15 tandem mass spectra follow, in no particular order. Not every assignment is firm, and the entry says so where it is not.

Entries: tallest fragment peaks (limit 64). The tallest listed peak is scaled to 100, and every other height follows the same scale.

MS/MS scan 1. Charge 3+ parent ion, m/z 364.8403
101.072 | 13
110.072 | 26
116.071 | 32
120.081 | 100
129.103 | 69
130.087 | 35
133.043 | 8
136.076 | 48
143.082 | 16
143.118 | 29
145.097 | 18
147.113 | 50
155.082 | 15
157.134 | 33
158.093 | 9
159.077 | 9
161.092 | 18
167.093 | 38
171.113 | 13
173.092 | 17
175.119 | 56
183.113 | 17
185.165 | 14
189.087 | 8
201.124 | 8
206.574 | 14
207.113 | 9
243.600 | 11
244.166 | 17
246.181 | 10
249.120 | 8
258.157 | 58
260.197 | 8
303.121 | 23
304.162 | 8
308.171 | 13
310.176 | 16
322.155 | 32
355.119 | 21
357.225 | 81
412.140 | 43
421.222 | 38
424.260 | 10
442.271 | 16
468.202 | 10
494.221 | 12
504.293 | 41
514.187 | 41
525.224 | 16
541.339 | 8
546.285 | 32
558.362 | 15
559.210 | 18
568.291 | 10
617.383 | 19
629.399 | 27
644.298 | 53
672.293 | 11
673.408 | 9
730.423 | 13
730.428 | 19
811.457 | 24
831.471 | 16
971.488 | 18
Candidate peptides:
- GC[Carbamidomethyl]H[Carbamidomethyl]IFVM[Oxidation]R, probability 0.60
- [Carbamidomethyl]-GC[Carbamidomethyl]HIFVM[Oxidation]R, probability 0.10
Fragment matches, taking the likeliest candidate:
- 120.081: imm F
- 357.225: y3-CH4SO
- 258.157: y2-CH4SO
- 175.119: y1
- 644.298: a5
- 412.140: b3
- 504.293: y4-CH4SO
- 421.222: y3
- 322.155: y2
- 110.072: imm H
- 811.457: y6-CH4SO
- 971.488: y7-CH4SO
- 525.224: b4
- 206.574: b3++
- 672.293: b5
- 568.291: y4
- 468.202: C[Carbamidomethyl]H[Carbamidomethyl]I internal
- 158.093: y1-NH3
- 133.043: imm C(cam)

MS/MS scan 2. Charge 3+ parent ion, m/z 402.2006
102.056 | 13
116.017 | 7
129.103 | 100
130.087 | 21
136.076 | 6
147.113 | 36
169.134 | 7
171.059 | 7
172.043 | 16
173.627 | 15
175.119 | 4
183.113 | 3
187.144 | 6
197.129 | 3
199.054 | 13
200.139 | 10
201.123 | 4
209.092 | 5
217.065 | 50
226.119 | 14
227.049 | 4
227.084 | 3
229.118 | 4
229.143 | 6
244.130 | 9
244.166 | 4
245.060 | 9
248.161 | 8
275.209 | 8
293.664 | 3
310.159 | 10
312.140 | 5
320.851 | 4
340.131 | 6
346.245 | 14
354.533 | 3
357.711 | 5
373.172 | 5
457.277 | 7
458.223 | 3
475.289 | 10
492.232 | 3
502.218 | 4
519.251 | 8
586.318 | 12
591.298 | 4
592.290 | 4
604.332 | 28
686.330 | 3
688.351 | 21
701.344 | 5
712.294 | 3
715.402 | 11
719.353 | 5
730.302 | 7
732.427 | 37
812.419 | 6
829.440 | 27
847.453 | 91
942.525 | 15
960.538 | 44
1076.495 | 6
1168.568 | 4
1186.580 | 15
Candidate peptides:
- C[Pyro-carbamidomethyl]TLDKEEAKK, probability 0.75
Fragment matches:
- 129.103: y1-H2O
- 847.453: y7
- 217.065: a2
- 960.538: y8
- 732.427: y6
- 147.113: y1
- 604.332: y5
- 829.440: y7-H2O
- 130.087: y1-NH3
- 173.627: y3++
- 942.525: y8-H2O
- 346.245: y3
- 102.056: imm E
- 586.318: y5-H2O
- 715.402: y6-NH3
- 475.289: y4
- 200.139: AK internal
- 245.060: b2
- 244.130: DK internal
- 275.209: y2
- 457.277: y4-H2O
- 116.017: a1
- 730.302: b6
- 340.131: b3-H2O
- 229.143: y4-H2O++
- 373.172: DKE internal
- 357.711: y6-H2O++
- 201.123: LD-CO internal
- 227.049: b2-H2O
- 502.218: DKEE internal
- 229.118: LD internal
- 320.851: y8+++
- 354.533: y9+++
- 458.223: KEEA internal
- 712.294: b6-H2O
- 293.664: y5-H2O++

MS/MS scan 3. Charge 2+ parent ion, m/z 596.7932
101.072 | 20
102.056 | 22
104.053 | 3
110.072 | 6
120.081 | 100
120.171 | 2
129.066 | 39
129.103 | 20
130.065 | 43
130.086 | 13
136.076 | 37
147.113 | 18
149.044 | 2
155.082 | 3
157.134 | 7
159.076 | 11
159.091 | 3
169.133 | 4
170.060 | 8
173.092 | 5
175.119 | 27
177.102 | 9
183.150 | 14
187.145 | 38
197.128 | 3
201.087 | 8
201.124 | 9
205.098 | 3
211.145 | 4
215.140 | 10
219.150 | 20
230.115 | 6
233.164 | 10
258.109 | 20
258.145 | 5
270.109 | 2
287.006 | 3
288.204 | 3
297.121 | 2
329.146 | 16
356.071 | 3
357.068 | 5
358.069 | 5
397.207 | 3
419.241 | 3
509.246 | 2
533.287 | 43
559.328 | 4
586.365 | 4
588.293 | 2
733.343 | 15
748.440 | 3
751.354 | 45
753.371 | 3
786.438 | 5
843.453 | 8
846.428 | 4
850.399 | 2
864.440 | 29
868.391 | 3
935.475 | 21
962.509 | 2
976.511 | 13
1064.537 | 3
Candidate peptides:
- GAEALW[Dioxidation]NMLR, probability 0.90
Fragment matches:
- 751.354: y5
- 533.287: y4
- 129.066: b2
- 864.440: y6
- 175.119: y1
- 102.056: imm E
- 935.475: y7
- 258.109: b3
- 101.072: a2
- 329.146: b4
- 230.115: a3
- 104.053: imm M
- 419.241: y3
- 159.091: imm W
- 288.204: y2

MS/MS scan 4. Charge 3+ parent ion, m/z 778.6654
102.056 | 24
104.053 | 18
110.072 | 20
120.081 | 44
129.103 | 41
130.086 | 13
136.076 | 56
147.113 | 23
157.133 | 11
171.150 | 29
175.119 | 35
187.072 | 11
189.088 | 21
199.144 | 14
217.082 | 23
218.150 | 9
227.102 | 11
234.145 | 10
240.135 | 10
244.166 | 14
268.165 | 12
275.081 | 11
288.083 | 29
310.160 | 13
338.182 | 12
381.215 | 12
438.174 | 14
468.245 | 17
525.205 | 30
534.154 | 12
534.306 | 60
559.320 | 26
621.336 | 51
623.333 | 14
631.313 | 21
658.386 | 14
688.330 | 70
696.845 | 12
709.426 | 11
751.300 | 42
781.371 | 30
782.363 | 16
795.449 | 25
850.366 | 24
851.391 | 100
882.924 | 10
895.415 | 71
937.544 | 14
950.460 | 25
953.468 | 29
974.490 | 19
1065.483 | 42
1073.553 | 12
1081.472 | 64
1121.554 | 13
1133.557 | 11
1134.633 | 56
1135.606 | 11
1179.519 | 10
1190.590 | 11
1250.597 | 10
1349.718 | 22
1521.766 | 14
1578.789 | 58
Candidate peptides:
- GNHESPEVNGDMDVYGYSSFK picked at isotope +2, probability 0.60
- GNHESPEVN[Deamidated]GDMDVYGYSSFK picked at isotope +1, probability 0.35
Fragment matches, taking the likeliest candidate:
- 851.391: y7
- 688.330: y6
- 136.076: imm Y
- 120.081: imm F
- 1065.483: y9
- 751.300: b7
- 129.103: y1-H2O
- 525.205: b5
- 950.460: y8
- 850.366: b8
- 102.056: imm E
- 147.113: y1
- 631.313: y5
- 110.072: imm H
- 104.053: imm M
- 468.245: y4
- 438.174: b4
- 130.086: y1-NH3
- 381.215: y3
- 1179.519: y10-NH3

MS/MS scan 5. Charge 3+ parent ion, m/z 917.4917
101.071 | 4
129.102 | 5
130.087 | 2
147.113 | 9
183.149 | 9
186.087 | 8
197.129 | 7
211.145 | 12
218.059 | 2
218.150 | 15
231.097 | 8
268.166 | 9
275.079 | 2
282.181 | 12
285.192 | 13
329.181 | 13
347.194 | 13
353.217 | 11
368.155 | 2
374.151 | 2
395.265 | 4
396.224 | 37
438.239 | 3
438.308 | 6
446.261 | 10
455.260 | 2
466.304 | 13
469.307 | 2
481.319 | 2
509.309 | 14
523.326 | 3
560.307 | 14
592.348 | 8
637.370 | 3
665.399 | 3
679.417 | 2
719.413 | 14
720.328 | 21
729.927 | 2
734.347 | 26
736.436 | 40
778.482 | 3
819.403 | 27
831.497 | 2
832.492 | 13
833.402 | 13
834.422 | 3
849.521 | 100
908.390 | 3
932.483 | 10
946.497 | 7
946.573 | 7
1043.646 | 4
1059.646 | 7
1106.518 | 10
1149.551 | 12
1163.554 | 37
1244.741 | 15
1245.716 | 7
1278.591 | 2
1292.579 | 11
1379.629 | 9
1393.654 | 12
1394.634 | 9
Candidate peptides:
- APLAIGNVLPLGQITEGC[Propionamide]IVC[Carbamidomethyl]NVEAK, probability 0.90
Fragment matches:
- 849.521: b9
- 736.436: b8
- 396.224: PLGQ internal
- 1163.554: y10
- 819.403: y7
- 720.328: y6
- 218.150: y2
- 1244.741: b13
- 719.413: b8-NH3
- 560.307: y5
- 509.309: PLGQI internal
- 832.492: b9-NH3
- 329.181: y3-H2O
- 466.304: b5
- 347.194: y3
- 211.145: PL internal
- 1393.654: y12
- 282.181: b3
- 1292.579: y11
- 353.217: b4
- 446.261: y4
- 1106.518: y9
- 932.483: y8
- 268.166: PLG internal
- 183.149: PL-CO internal
- 147.113: y1
- 186.087: GQ internal
- 231.097: TE internal
- 1059.646: b11
- 946.573: b10
- 438.308: a5
- 129.102: y1-H2O
- 395.265: PLAI internal
- 101.071: imm Q
- 637.370: b7
- 523.326: b6
- 374.151: VC[Carbamidomethyl]N internal
- 831.497: b9-H2O
- 130.087: y1-NH3
- 275.079: C[Carbamidomethyl]N internal

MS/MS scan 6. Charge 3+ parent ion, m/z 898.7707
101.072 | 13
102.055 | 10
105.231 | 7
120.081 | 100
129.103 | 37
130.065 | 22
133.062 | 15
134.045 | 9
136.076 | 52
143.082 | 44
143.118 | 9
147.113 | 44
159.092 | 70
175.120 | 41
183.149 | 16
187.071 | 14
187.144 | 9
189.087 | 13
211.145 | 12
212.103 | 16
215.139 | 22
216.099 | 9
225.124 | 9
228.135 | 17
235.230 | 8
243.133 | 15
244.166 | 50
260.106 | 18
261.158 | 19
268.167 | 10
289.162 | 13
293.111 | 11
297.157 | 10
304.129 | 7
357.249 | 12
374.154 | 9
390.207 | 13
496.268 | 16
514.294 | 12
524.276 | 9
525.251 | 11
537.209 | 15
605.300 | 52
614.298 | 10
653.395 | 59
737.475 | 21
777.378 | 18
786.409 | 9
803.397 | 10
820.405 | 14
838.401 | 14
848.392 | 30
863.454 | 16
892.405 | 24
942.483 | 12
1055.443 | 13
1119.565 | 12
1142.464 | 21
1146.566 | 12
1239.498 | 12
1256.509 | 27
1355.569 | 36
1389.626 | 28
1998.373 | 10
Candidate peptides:
- ELGITLEDALNAVVNSM[Dioxidation]DTASQTNR, probability 0.90
Fragment matches:
- 605.300: y5
- 175.120: y1
- 1355.569: y12
- 1256.509: y11
- 892.405: y8
- 215.139: a2
- 1142.464: y10
- 777.378: y7
- 496.268: b5-H2O
- 243.133: b2
- 1055.443: y9
- 289.162: y2
- 390.207: y3
- 101.072: imm Q
- 514.294: b5
- 942.483: b9
- 1239.498: y11-NH3
- 102.055: a1
- 225.124: b2-H2O

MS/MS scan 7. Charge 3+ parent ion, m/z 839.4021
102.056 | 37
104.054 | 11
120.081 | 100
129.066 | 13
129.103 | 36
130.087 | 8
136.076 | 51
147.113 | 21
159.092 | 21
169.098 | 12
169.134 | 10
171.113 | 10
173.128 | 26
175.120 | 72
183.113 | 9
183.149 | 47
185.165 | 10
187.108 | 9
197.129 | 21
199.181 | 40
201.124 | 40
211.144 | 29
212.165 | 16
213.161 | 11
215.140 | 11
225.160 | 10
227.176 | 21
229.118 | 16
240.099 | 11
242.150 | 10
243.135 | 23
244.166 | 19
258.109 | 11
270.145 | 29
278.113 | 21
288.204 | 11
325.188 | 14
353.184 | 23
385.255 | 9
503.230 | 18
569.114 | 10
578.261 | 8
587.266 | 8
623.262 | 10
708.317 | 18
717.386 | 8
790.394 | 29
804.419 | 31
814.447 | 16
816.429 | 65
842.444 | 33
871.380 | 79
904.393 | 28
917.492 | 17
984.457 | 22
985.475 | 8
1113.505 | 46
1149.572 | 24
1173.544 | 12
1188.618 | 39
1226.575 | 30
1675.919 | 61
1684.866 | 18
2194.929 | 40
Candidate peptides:
- KDTDES[Formyl]TVTVSVLEIYC[Carbamidomethyl]EMIR, probability 0.15
- KDTDEST[Formyl]VTVSVLEIYC[Carbamidomethyl]EMIR, probability 0.10
- KDT[Formyl]DESTVTVSVLEIYC[Carbamidomethyl]EMIR, probability 0.10
Fragment matches, taking the likeliest candidate:
- 871.380: y6
- 175.120: y1
- 136.076: imm Y
- 1113.505: y8
- 102.056: imm E
- 1226.575: y9
- 904.393: b8
- 984.457: y7
- 708.317: y5
- 503.230: b9++
- 1173.544: b11-H2O
- 288.204: y2
- 104.054: imm M
- 587.266: b11-H2O++

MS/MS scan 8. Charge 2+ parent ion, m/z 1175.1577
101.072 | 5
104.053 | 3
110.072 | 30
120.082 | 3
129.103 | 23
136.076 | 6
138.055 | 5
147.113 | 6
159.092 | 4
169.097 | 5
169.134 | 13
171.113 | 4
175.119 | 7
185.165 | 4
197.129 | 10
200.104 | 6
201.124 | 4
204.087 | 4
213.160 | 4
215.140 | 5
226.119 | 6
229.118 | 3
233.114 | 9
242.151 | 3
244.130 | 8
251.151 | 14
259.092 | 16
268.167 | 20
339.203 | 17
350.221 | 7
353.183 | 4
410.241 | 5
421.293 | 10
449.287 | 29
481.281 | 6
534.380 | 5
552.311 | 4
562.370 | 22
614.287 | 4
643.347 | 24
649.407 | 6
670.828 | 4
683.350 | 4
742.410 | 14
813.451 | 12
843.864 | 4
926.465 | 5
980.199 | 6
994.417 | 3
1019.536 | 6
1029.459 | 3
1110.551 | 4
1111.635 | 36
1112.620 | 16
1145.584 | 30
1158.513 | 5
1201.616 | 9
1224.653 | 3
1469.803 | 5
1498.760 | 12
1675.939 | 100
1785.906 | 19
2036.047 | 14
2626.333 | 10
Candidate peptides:
- VIVHLSSINC[Carbamidomethyl]LPAALQTALGNR picked at isotope +2, probability 0.75
Fragment matches:
- 1111.635: y11
- 110.072: imm H
- 449.287: b4
- 562.370: b5
- 1785.906: y17
- 2036.047: y19
- 1498.760: y14
- 421.293: a4
- 175.119: y1
- 350.221: IVH internal
- 481.281: PAALQ internal
- 649.407: b6
- 534.380: a5
- 101.072: imm Q
- 185.165: a2
- 213.160: b2
- 242.151: ALG internal

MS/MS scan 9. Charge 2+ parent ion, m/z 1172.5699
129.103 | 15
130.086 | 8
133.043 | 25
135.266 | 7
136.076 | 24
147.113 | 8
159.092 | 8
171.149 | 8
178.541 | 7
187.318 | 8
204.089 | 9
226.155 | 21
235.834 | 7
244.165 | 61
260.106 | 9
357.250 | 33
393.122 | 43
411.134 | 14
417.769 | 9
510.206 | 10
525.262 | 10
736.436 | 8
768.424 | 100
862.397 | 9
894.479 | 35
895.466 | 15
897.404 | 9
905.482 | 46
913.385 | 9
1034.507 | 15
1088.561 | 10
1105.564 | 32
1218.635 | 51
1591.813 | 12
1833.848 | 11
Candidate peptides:
- YSC[Carbamidomethyl]VNEGTTILAEHPQGELPK picked at isotope +1, probability 0.99
Fragment matches:
- 768.424: y7
- 244.165: y2
- 1218.635: y11
- 905.482: y8
- 393.122: b3-H2O
- 357.250: y3
- 1105.564: y10
- 133.043: imm C(cam)
- 136.076: imm Y
- 226.155: y2-H2O
- 129.103: y1-H2O
- 411.134: b3
- 510.206: b4
- 260.106: C[Carbamidomethyl]V internal
- 147.113: y1
- 130.086: y1-NH3

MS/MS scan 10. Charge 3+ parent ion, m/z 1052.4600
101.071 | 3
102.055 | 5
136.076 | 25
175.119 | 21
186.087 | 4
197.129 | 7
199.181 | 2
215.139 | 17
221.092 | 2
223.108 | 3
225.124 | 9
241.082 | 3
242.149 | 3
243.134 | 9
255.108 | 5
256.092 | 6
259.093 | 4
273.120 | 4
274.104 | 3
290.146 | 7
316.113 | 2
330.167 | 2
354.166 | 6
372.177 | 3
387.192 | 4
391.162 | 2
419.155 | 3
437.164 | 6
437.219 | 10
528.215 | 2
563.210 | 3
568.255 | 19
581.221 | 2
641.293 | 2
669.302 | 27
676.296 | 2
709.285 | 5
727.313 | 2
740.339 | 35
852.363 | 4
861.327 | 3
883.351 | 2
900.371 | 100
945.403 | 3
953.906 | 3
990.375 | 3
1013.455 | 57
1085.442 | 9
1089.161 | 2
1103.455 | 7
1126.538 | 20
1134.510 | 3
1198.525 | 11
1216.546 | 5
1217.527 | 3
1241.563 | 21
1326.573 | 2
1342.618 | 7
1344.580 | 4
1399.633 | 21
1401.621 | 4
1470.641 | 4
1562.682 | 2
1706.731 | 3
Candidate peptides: not identified

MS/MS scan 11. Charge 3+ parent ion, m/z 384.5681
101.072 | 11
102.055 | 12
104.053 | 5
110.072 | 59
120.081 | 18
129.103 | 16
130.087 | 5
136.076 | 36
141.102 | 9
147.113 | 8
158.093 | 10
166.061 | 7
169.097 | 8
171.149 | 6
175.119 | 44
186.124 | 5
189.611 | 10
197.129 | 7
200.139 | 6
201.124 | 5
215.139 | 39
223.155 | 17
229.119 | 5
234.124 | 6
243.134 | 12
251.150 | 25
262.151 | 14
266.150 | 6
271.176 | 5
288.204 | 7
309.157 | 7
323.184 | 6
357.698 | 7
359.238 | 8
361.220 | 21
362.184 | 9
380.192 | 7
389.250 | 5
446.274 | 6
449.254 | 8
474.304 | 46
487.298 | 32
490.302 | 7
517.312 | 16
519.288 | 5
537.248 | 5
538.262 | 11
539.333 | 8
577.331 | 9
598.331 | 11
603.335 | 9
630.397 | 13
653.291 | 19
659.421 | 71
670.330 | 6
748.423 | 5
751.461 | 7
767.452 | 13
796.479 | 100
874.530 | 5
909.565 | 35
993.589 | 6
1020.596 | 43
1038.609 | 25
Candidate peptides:
- LELHK[Carbamidomethyl]LVSR, probability 0.75
Fragment matches:
- 796.479: y6
- 659.421: y5
- 110.072: imm H
- 474.304: y4
- 175.119: y1
- 1020.596: y8-H2O
- 215.139: a2
- 909.565: y7
- 251.150: LH internal
- 1038.609: y8
- 361.220: y3
- 223.155: LH-CO internal
- 262.151: y2
- 243.134: b2
- 102.055: imm E
- 158.093: y1-NH3
- 362.184: ELH-H2O internal
- 380.192: ELH internal
- 323.184: HK[Carbamidomethyl] internal

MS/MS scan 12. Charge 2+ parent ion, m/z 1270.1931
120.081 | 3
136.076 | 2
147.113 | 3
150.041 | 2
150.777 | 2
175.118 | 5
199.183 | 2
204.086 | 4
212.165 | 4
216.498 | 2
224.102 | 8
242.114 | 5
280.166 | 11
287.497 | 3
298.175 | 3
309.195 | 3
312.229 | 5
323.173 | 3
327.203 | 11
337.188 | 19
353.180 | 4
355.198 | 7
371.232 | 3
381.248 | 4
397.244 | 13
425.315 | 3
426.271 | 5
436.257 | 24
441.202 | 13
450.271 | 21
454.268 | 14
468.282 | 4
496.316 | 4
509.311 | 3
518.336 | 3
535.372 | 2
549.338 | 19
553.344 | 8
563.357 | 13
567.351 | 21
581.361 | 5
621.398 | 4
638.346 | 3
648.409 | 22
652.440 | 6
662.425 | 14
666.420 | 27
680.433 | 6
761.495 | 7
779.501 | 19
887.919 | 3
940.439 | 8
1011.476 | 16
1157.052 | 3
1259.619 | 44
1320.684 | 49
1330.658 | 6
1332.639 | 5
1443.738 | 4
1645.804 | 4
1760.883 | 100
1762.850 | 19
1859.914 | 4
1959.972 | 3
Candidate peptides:
- LIGPSIVVPEDVPIVAGAEIQ[Deamidated]YMK, probability 0.70
Fragment matches:
- 1760.883: y16
- 1320.684: y12
- 450.271: b5-H2O
- 779.501: b8
- 1011.476: y9
- 662.425: b7-H2O
- 563.357: b6-H2O
- 397.244: PSIV internal
- 280.166: PSI-H2O internal
- 224.102: GPS-H2O internal
- 940.439: y8
- 761.495: b8-H2O
- 355.198: IGPS internal
- 652.440: a7
- 680.433: b7
- 242.114: GPS internal
- 581.361: b6
- 312.229: IVV internal
- 1859.914: y17
- 496.316: PSIVV internal
- 1645.804: y15-H2O
- 381.248: b4
- 468.282: b5
- 298.175: PSI internal
- 147.113: y1
- 136.076: imm Y
- 199.183: a2

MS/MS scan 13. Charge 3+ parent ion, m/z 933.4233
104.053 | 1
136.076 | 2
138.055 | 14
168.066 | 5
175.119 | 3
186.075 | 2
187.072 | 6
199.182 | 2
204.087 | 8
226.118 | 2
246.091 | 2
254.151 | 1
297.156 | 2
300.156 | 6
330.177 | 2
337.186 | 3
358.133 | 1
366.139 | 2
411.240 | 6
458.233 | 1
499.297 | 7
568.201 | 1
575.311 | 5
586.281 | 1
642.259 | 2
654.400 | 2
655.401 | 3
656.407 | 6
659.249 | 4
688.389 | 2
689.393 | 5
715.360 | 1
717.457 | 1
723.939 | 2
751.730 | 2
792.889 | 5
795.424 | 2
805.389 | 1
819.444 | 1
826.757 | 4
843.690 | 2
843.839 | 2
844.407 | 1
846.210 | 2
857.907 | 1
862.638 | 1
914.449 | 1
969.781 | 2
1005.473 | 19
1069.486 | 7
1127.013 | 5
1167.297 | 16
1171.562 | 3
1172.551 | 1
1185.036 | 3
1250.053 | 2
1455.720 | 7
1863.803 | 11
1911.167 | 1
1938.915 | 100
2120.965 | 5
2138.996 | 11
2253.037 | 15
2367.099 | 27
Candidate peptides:
- EGLMN[Deamidated]DQAPQEERQPTEESEPVQR, probability 0.60
- EGLMNDQAPQEERQPTEESEPVQR picked at isotope +1, probability 0.15
- EGLMNDQ[Deamidated]APQEERQPTEESEPVQR, probability 0.10
Fragment matches, taking the likeliest candidate:
- 1938.915: y16
- 1005.473: y17++
- 2253.037: y19
- 1455.720: y12
- 499.297: y4
- 300.156: b3
- 187.072: b2
- 2120.965: y18-NH3
- 1127.013: y19++
- 792.889: y13++
- 175.119: y1
- 1171.562: y10
- 1250.053: y21++
- 297.156: QAP internal
- 226.118: PQ internal
- 844.407: y7
- 586.281: y10++
- 104.053: imm M

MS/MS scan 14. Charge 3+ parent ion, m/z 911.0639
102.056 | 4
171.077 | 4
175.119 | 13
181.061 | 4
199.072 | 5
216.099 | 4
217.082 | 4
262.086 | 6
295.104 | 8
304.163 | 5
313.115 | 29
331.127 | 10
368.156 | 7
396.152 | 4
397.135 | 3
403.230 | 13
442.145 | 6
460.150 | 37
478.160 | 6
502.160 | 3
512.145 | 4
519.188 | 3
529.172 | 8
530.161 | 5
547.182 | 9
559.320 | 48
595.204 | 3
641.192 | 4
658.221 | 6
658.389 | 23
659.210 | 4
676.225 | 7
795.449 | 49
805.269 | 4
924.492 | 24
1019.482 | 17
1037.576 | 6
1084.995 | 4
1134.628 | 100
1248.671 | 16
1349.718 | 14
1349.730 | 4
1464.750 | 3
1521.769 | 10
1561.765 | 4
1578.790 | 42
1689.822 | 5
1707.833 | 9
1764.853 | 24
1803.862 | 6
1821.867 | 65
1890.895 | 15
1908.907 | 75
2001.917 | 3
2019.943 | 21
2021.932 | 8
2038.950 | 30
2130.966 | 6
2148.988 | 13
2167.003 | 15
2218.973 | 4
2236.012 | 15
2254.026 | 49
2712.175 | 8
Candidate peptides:
- Q[Deamidated]SNM[Oxidation]SEESGGEGGDTNPLEHVGVVER, probability 0.98
Fragment matches:
- 1134.628: y10
- 1908.907: y19
- 1821.867: y18
- 2254.026: y22
- 795.449: y7
- 559.320: y5
- 1578.790: y15
- 460.150: b4-H2O
- 313.115: b3-H2O
- 1764.853: y17
- 924.492: y8
- 658.389: y6
- 2019.943: y20-H2O
- 1019.482: y20++
- 1248.671: y11
- 2167.003: y21
- 2236.012: y22-H2O
- 1890.895: y19-H2O
- 1349.718: y12
- 403.230: y3
- 2148.988: y21-H2O
- 175.119: y1
- 331.127: b3
- 1521.769: y14
- 1707.833: y16
- 547.182: b5-H2O
- 676.225: b6-H2O
- 478.160: b4
- 1803.862: y18-H2O
- 262.086: NM[Oxidation] internal
- 1037.576: y9
- 199.072: b2-H2O
- 304.163: y2
- 1689.822: y16-H2O
- 217.082: b2
- 216.099: TN internal
- 102.056: a1
- 1561.765: y15-NH3
- 805.269: b7-H2O
- 1464.750: y13

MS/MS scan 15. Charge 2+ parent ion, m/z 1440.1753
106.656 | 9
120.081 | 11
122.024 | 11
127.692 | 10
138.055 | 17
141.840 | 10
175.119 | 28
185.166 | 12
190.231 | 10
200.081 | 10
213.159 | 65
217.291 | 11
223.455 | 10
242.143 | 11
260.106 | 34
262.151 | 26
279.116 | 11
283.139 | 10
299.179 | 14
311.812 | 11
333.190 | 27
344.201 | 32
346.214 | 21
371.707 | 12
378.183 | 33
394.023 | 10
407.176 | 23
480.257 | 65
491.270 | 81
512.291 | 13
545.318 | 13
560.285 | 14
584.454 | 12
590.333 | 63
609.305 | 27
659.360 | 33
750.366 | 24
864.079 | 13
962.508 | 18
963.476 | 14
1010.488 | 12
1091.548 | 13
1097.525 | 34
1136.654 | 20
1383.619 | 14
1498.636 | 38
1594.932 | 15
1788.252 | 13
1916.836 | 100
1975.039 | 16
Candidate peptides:
- VLMFVC[Carbamidomethyl]VNPASYNASESNSSLQ[Deamidated]FASR, probability 0.90
- VLMFVC[Carbamidomethyl]VNPASYNASESN[Deamidated]SSLQFASR, probability 0.10
Fragment matches, taking the likeliest candidate:
- 1916.836: y18
- 491.270: b4
- 213.159: b2
- 480.257: y4
- 590.333: b5
- 260.106: VC[Carbamidomethyl] internal
- 1097.525: y10
- 378.183: MFV internal
- 344.201: b3
- 175.119: y1
- 609.305: y5
- 333.190: y3
- 262.151: y2
- 750.366: b6
- 407.176: FVC[Carbamidomethyl] internal
- 963.476: b8
- 1010.488: y9
- 185.166: a2
- 120.081: imm F
- 279.116: MF internal
- 283.139: NPA internal

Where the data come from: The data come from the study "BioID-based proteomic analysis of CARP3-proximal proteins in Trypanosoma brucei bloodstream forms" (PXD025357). The sample under study is from Trypanosoma brucei. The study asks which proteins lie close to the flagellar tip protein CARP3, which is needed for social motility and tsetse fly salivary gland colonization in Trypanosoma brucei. Cleavage enzyme: trypsin. Instrument | Q Exactive. The peak lists were processed by MaxQuant, which moves fragments of known charge to their 1+ m/z.